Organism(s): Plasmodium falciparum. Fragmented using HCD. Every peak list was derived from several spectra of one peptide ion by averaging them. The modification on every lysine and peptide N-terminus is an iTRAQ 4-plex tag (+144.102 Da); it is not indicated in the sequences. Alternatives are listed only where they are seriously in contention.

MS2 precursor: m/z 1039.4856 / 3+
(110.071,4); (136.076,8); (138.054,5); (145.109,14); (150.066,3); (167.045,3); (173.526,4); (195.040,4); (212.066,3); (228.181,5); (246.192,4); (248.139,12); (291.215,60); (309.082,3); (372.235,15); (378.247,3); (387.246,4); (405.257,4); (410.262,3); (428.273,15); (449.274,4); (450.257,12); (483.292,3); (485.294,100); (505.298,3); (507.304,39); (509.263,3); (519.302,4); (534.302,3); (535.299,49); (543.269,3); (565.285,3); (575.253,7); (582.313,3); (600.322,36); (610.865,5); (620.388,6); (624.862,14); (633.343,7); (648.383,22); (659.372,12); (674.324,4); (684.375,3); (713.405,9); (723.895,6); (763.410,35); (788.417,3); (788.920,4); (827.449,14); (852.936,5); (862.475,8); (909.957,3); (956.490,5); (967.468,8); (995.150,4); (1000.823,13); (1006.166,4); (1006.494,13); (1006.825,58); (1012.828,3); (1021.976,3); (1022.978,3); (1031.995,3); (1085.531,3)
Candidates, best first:
1. INYIDVNKS(+79.97)EEENDEENIDGHK	0.99
Fragment ions:
imm H 110.071
imm Y 136.076
intact tag 145.109
y1 291.215
b2 372.235
internal NK 387.246
y2-H2O 410.262
y2 428.273
y3 485.294
a3 507.304
b3 535.299
y8^2 543.269
y4-H2O 582.313
y4 600.322
a4 620.388
b8^2 624.862
b4 648.383
b9-H3PO4^2 659.372
y5 713.405
b10-H3PO4^2 723.895
b5 763.410
b11-H3PO4^2 788.417
b11-H3PO4^2 13C 788.920
y6 827.449
b12-H3PO4^2 852.936
b6 862.475
b13-H3PO4^2 909.957
y7 956.490
b14-H3PO4^2 967.468
precursor-H3PO4^3 1006.825
y15-H3PO4^2 1021.976
b15-H3PO4^2 1031.995
y8 1085.531